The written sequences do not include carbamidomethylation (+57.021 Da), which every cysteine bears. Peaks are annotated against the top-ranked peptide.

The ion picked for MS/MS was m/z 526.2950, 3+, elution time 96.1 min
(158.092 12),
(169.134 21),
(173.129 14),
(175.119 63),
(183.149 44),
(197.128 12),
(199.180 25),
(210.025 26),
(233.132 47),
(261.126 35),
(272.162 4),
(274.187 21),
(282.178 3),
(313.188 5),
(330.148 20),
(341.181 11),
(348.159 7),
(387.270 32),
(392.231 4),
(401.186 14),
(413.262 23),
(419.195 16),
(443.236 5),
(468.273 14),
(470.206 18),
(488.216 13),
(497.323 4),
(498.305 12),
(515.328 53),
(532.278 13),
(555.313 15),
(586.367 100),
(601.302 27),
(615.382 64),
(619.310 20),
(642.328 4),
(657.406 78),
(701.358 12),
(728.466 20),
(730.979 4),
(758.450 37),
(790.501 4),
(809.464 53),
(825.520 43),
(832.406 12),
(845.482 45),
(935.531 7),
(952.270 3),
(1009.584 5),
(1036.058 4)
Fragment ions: y(1)-NH3 at 158.09, y(1) at 175.12, b(2)-CH4SO at 197.13, a(2) at 233.13, b(2) at 261.13, int LSA at 272.16, y(2) at 274.19, int AQI at 313.19, b(3)-H2O at 330.15, b(3) at 348.16, y(3) at 387.27, b(4)-H2O at 401.19, b(4) at 419.20, y(4)-NH3 at 498.31, y(4) at 515.33, b(5) at 532.28, b(6)-CH4SO at 555.31, y(5) at 586.37, b(6)-H2O at 601.30, b(6) at 619.31, y(6) at 657.41, y(7) at 758.45, y(8) at 845.48
Putative peptide: M(+15.99)LSALSLSTAAQIVR 99%
PTMs: oxidation on M1 | Explained intensity: 60% | Bond coverage: 13 of 14 | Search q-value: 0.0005 | Taxon: Salmo salar | Measured neutral mass: 1575.863 Da

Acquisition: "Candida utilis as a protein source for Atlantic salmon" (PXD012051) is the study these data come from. Sample organism: Salmo salar. Recorded for this sample: material: blood plasma. Proteins were proteolysed with trypsin. Acquisition was done on Q Exactive.